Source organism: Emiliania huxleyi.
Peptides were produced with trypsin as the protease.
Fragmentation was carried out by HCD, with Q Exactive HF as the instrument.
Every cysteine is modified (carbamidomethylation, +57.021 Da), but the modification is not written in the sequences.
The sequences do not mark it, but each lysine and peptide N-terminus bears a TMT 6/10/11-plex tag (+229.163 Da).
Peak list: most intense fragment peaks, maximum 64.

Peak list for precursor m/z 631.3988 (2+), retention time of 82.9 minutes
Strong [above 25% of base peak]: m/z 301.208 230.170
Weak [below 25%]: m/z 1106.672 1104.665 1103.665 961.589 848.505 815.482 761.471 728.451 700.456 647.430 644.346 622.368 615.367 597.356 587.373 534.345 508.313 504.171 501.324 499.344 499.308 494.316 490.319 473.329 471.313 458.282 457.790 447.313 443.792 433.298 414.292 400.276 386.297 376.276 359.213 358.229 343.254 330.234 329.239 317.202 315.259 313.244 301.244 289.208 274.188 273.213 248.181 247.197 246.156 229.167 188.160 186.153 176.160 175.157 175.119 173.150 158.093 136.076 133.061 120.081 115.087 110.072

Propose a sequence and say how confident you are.
1. ALSNLSAK (confidence 99%)

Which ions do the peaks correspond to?
230.170,intact tag
273.213,a1
301.208,b1
376.276,y1
386.297,a2
414.292,b2
447.313,y2
473.329,a3
501.324,b3
534.345,y3
587.373,a4
597.356,b4-H2O
615.367,b4
647.430,y4
700.456,a5
728.451,b5
761.471,y5
815.482,b6
848.505,y6
961.589,y7

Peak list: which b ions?
b1, b2, b3, b4, b5 and b6.